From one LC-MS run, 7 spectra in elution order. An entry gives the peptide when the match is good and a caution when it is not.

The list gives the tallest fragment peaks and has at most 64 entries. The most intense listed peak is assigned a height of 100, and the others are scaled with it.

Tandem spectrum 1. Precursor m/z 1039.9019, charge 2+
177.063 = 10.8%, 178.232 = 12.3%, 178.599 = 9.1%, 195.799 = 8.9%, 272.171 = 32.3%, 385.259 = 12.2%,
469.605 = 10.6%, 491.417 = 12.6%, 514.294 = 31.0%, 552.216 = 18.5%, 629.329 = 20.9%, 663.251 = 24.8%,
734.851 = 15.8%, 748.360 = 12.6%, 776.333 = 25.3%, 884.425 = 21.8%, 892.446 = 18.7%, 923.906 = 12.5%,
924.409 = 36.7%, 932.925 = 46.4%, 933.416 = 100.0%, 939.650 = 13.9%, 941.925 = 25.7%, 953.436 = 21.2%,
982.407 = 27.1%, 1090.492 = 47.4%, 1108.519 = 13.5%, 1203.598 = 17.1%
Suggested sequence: QGGGDHQIHS(+79.97)AS(+79.97)DDEIPR
Assignment confidence: probable, 90%
Runners-up: nothing close
Theoretical neutral mass: 2077.7892 Da
Annotation: 272.171 is y2; 385.259 is y3; 514.294 is y4; 552.216 is b6; 629.329 is y5; 663.251 is b7-NH3; 776.333 is b8-NH3; 884.425 is y8-H3PO4; 982.407 is y8

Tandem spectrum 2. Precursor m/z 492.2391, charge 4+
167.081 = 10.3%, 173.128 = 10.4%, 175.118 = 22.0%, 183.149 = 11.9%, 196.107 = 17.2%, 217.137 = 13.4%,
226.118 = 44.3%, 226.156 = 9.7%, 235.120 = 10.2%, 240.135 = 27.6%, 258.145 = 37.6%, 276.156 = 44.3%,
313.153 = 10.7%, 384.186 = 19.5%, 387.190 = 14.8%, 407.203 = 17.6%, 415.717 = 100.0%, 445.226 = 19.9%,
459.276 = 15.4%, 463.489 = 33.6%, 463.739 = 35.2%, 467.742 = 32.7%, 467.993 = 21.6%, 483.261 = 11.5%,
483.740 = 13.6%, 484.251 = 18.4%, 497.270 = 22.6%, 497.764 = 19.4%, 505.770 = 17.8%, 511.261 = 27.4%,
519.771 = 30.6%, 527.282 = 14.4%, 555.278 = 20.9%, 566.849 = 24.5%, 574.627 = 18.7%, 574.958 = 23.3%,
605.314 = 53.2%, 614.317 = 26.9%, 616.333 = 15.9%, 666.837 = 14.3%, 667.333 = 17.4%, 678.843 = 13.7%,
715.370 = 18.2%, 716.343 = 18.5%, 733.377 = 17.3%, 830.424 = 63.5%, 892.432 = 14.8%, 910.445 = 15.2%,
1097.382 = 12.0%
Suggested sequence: KEGS(+79.97)KEFIHPQSIEEK
Assignment confidence: confident, 99%
Runners-up: nothing close
Theoretical neutral mass: 1964.9245 Da
Annotation: 226.118 is int PQ; 235.120 is int HP; 240.135 is b2-H2O; 258.145 is b2; 276.156 is y2; 313.153 is int PQS; 384.186 is b4-H3PO4; 387.190 is y3-H2O; 407.203 is y7-NH3^2; 415.717 is y7^2; 467.742 is precursor-H3PO4^4; 467.993 is precursor-H3PO4^4 M+1; 484.251 is y8^2; 519.771 is b9-H3PO4^2; 555.278 is int PQSIE; 605.314 is y5; 614.317 is y10^2; 678.843 is y11^2; 716.343 is y6-NH3; 733.377 is y6; 830.424 is y7

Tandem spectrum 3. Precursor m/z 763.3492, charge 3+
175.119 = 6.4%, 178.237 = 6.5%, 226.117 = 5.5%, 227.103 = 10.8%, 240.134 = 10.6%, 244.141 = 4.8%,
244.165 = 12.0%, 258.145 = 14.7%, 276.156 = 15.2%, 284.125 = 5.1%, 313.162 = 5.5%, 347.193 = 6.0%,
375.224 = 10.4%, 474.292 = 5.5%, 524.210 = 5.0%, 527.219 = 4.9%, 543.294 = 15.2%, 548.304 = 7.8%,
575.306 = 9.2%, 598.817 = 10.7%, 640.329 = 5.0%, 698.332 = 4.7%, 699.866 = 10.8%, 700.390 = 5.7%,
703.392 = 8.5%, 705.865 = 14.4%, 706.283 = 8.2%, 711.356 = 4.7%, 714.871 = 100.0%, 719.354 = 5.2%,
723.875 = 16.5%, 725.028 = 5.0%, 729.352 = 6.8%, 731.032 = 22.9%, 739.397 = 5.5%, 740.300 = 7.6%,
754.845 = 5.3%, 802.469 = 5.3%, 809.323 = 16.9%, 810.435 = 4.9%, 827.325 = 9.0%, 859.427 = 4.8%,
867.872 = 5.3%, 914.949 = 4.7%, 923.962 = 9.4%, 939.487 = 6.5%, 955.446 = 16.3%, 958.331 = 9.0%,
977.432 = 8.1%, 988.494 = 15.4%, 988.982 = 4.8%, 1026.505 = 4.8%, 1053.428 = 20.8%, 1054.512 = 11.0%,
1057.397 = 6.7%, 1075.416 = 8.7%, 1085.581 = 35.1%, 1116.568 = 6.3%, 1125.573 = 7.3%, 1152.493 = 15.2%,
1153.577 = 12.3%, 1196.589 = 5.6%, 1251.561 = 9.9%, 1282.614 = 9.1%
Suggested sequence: ETGTEHS(+79.97)PGVQPADVKEVAEK
Assignment confidence: likely, 70%
Runners-up: ETGT(+79.97)EHSPGVQPADVKEVAEK (unlikely, 10%); ET(+79.97)GTEHSPGVQPADVKEVAEK (unlikely, 10%)
Annotation for the first candidate: 258.145 is y2-H2O; 276.156 is y2; 284.125 is int PAD; 347.193 is y3; 543.294 is y10^2; 575.306 is y5; 598.817 is y11-NH3^2; 640.329 is int PADVKE; 703.392 is y6; 802.469 is y7; 958.331 is b9-H2O; 977.432 is b10-H3PO4; 1057.397 is b10-H2O; 1075.416 is b10; 1085.581 is y10

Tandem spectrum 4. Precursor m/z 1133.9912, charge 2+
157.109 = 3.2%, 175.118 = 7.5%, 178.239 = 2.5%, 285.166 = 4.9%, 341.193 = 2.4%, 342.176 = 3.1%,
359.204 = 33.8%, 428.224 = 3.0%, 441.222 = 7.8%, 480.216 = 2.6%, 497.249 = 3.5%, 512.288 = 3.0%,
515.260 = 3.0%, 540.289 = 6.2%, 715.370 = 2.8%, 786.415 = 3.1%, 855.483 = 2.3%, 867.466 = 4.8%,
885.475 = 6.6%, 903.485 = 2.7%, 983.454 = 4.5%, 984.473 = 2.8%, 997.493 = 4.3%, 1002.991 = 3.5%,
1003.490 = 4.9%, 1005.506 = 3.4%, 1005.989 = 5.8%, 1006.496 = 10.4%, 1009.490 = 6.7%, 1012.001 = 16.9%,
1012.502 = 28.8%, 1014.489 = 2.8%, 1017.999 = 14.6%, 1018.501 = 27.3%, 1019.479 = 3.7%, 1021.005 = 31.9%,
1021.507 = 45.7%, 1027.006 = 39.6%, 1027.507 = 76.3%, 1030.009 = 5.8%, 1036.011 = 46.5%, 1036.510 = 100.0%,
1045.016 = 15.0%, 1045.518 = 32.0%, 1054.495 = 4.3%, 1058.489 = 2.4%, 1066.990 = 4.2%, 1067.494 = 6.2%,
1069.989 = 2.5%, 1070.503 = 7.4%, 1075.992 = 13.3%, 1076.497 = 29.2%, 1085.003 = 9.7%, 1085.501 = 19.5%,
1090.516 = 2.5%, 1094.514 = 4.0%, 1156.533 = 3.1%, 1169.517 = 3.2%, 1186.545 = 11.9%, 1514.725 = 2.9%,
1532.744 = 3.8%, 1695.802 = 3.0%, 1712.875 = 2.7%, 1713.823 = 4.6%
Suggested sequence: RQSS(+79.97)VTSQSQDVASLSS(+79.97)PSR
Assignment confidence: possible, 45%
Runners-up: RQS(+79.97)SVTSQSQDVASLSS(+79.97)PSR (unlikely, 30%); anything else (unlikely, 25%)
Annotation for the first candidate: 157.109 is y1-H2O; 175.118 is y1; 285.166 is b2; 341.193 is y3-H2O; 342.176 is y3-NH3; 359.204 is y3; 428.224 is y4-H3PO4; 441.222 is b4-H3PO4; 515.260 is y5-H3PO4; 540.289 is b5-H3PO4; 715.370 is y7-H3PO4; 786.415 is y8-H3PO4; 885.475 is y9-H3PO4; 983.454 is y9; 1085.003 is precursor-H3PO4^2; 1085.501 is precursor-H3PO4^2 M+1; 1186.545 is b11-H3PO4

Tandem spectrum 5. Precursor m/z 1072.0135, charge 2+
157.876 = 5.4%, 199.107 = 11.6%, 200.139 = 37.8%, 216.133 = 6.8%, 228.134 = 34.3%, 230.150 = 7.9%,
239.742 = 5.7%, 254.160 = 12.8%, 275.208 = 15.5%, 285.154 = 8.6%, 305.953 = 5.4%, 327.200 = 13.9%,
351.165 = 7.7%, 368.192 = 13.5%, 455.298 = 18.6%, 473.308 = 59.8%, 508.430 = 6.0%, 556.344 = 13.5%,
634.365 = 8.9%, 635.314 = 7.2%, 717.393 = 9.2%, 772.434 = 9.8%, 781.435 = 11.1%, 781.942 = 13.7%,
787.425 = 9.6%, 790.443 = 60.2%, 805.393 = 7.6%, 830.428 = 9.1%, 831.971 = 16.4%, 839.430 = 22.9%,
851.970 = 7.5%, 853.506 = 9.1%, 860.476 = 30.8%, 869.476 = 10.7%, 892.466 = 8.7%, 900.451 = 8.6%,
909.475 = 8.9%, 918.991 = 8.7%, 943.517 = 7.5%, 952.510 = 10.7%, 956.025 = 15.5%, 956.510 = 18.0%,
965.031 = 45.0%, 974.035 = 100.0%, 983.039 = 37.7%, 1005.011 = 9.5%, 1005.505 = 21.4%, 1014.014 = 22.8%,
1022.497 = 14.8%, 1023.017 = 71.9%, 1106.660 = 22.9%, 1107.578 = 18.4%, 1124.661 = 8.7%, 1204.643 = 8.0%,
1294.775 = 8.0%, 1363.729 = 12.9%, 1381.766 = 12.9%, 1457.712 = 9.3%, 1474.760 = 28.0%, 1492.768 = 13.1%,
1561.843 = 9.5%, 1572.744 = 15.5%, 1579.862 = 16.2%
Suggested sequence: NLGT(+79.97)PTSSTPRPSIT(+79.97)PTKK
Assignment confidence: probable, 90%
Runners-up: nothing close
Theoretical neutral mass: 2142.0123 Da
Annotation: 199.107 is int PT; 200.139 is a2; 228.134 is b2; 230.150 is int TK; 254.160 is int PR; 275.208 is y2; 285.154 is b3; 327.200 is int PTK; 368.192 is b4-H3PO4; 455.298 is y4-H2O; 473.308 is y4; 556.344 is y5-H3PO4; 790.443 is y15-H3PO4^2; 830.428 is y15-H2O^2; 839.430 is y15^2; 853.506 is y8-H3PO4; 1023.017 is precursor-H3PO4^2; 1106.660 is y10-H3PO4; 1204.643 is y10; 1381.766 is y13-H3PO4; 1572.744 is b15-H3PO4

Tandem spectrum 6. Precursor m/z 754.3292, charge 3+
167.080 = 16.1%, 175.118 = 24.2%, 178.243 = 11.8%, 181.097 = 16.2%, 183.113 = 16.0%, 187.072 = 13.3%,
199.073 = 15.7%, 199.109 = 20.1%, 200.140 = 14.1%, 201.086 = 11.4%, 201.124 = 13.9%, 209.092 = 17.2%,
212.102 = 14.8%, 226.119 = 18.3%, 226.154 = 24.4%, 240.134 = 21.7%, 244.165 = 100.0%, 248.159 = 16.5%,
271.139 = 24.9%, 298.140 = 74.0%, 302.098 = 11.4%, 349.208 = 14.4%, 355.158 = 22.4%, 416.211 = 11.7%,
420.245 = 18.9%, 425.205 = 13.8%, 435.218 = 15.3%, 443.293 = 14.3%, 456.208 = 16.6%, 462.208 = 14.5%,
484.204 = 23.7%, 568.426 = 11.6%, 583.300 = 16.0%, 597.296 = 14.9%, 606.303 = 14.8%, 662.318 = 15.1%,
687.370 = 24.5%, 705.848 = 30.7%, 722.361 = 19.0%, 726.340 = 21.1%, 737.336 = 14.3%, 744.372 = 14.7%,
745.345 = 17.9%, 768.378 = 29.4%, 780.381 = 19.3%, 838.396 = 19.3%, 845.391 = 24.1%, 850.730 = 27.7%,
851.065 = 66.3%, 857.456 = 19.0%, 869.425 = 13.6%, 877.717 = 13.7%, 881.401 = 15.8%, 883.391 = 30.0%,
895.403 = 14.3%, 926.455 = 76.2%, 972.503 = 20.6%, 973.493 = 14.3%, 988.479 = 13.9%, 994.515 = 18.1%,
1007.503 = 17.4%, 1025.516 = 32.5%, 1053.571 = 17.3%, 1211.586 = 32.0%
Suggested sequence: YTM(+15.99)S(+79.97)RSLDGEVGTGQYATTK
Assignment confidence: unlikely, 35%
Runners-up: YTM(+15.99)SRS(+79.97)LDGEVGTGQYATTK (unlikely, 25%); YT(+79.97)M(+15.99)SRSLDGEVGTGQYATTK (unlikely, 25%)
Annotation for the first candidate: 248.159 is y2; 302.098 is int DGE; 349.208 is y3; 420.245 is y4; 435.218 is y8^2; 583.300 is y5; 597.296 is y12-H2O^2; 606.303 is y12^2; 768.378 is y7; 869.425 is y8; 926.455 is y9; 1007.503 is y10-H2O; 1025.516 is y10; 1211.586 is y12

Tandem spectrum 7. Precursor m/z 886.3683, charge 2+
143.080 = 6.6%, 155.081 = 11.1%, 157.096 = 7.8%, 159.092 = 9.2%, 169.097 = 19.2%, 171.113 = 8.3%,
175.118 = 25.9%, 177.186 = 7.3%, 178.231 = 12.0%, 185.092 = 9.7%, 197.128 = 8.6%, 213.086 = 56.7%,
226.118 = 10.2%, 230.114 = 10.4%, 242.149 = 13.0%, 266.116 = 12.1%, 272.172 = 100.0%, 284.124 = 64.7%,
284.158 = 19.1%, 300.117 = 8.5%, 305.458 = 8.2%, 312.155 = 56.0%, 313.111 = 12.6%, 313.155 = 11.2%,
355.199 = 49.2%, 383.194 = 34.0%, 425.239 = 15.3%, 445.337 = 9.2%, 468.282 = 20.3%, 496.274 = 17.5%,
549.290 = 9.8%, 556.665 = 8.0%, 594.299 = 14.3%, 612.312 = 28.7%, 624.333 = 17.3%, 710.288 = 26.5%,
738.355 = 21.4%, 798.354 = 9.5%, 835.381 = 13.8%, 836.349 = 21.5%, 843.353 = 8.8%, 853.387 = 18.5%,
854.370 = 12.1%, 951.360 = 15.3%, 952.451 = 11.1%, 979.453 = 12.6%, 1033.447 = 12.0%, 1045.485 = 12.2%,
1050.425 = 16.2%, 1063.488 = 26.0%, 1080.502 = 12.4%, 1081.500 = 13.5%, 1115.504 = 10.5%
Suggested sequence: APDVLQVDGS(+79.97)PSSS(+79.97)PR
Assignment confidence: probable, 90%
Runners-up: APDVLQVDGS(+79.97)PSS(+79.97)SPR (unlikely, 5%)
Theoretical neutral mass: 1770.7227 Da
Annotation for the first candidate: 169.097 is b2; 175.118 is y1; 266.116 is b3-H2O; 272.172 is y2; 284.124 is b3; 312.155 is int PDV; 355.199 is a4; 383.194 is b4; 425.239 is int PDVL; 468.282 is a5; 496.274 is b5; 612.312 is y6-H3PO4; 624.333 is b6; 710.288 is y6; 951.360 is y9-H3PO4; 1050.425 is y10-H3PO4

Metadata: The biological source of the sample is Mus musculus. Conditions of this sample: strain: C57; material: sensorimotor cortex homogenate; treatment: alpha-synuclein preformed fibrils; time: 3 months post-injection; extract: phosphopeptide enrichment (PolyMAC). Digested with trypsin. Instrument: Orbitrap Fusion Lumos, HCD.